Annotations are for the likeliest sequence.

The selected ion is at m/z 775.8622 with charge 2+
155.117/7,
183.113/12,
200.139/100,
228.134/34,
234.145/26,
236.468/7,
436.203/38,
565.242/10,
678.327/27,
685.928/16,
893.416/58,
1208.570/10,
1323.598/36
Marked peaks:
200.14,a2+
228.13,b2+
234.15,y2+
436.20,y4+
565.24,y5+
678.33,y6+
893.42,y8+
1208.57,y11+
1323.60,y12+
Match: NLDDTVSQLESDSK [firm]
Chemical formula: C62H103N17O29
Mass error: -0.6 ppm
Bond coverage: 7 of 13
Observed mass: 1549.710 Da
Order taken from the database: N1-L2, D4-V6, S7-Q8, S11-D12, S13-K14

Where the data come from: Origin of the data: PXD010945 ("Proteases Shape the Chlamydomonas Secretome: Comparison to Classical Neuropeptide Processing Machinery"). The sample comes from Chlamydomonas reinhardtii. Recorded for this sample: material: soluble secretome of mating gametes; extract: SDS-PAGE gel slice, tryptic digest. The digesting enzyme was trypsin. Instrument of acquisition: Orbitrap Fusion.